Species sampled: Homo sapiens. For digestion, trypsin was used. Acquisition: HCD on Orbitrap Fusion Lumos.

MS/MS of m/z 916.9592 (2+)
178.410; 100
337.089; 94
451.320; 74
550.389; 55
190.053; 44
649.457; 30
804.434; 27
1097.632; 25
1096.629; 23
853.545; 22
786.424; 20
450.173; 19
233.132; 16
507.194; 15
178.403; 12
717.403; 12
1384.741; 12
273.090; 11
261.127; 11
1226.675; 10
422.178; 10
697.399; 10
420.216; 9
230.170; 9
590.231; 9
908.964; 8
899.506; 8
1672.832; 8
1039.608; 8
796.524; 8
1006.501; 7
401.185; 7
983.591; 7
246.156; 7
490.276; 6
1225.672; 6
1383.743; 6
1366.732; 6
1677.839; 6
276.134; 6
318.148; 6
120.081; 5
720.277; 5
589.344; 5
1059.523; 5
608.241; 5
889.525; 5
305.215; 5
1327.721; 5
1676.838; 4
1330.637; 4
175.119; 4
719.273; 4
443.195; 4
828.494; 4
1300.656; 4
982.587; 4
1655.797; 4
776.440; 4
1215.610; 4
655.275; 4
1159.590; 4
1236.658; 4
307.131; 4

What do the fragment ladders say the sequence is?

The precursor m/z of 916.9592 at charge 2+ translates to a neutral mass of 1831.904 Da.

With water plus a proton (19.018) as the starting point, the y ladder from the C-terminus reads:
y1 451.320: +432.302 = K(+304.21)
y2 550.389: +99.069 = V
y3 649.457: +99.068 = V
y4 796.524: +147.067 = F
y5 853.545: +57.021 = G
y6 982.587: +129.042 = E
y7 1039.608: +57.021 = G
y8 1096.629: +57.021 = G
y9 1225.672: +129.043 = E
y11 1383.743: +158.071 = a gap consistent with A + S, or G + T
Difference between MH+ and the last y ion: 449.17 = a gap (residues unknown)

Reading the b ions from the N-terminus, with a proton (1.007) as the start:
b1 190.053: +189.046 = M(+15.99) with the terminal +42.01
b2 337.089: +147.036 = M(+15.99)
b3 450.173: +113.084 = L/I
b4 507.194: +57.021 = G
b5 608.241: +101.047 = T

The matched peptide reads [Acetyl]-M[Oxidation]M[Oxidation]LGTEGGEGFVVK[TMTpro] and has a calculated mass of 1831.902 Da. Note that the steps do not separate L from I.

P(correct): 99%
Annotated peaks: 337.089: b2, 451.320: y1, 550.389: y2, 190.053: b1, 649.457: y3, 1097.632: y8 M+1, 1096.629: y8, 853.545: y5, 450.173: b3, 233.132: M[Oxidation]L-CO internal, 507.194: b4, 273.090: b2-CH4SO, 261.127: M[Oxidation]L internal, 422.178: a3, 590.231: b5-H2O, 1039.608: y7, 796.524: y4, 1225.672: y9, 1383.743: y11, 318.148: M[Oxidation]LG internal, 120.081: imm(F), 608.241: b5, 305.215: tag ion, 719.273: b6-H2O, 443.195: b4-CH4SO, 982.587: y6